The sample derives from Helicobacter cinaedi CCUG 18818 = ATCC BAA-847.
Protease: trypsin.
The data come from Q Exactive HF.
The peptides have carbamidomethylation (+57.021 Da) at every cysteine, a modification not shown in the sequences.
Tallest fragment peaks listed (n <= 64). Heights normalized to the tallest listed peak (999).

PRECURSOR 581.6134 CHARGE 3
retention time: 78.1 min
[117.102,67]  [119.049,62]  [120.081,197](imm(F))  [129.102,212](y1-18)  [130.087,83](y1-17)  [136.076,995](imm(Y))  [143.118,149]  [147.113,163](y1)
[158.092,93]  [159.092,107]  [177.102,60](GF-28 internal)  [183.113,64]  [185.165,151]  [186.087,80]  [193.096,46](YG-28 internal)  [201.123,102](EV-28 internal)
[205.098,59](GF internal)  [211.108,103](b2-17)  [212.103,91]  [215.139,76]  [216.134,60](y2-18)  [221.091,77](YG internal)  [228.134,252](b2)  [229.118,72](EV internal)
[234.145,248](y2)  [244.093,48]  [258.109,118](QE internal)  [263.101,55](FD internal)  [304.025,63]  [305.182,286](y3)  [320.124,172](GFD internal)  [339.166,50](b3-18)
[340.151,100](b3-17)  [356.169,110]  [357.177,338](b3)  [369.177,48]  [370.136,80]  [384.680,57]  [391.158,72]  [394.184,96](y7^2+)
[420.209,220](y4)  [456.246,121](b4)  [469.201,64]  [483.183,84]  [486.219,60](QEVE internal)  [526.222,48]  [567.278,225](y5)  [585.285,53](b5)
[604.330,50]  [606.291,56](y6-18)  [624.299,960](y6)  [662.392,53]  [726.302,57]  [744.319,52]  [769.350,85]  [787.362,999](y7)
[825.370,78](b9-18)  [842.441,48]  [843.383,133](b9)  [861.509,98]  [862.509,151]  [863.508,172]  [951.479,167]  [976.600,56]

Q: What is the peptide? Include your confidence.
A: VQEVEGSGGIYGFDASK, high, 99%

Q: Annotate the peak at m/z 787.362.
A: The signal at m/z 787.362 is annotated y7: the last 7 residues (YGFDASK), charge 1+.

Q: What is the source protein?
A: Chaperonin GroEL (groEL, A0AAI8QI73), residues 466 to 482.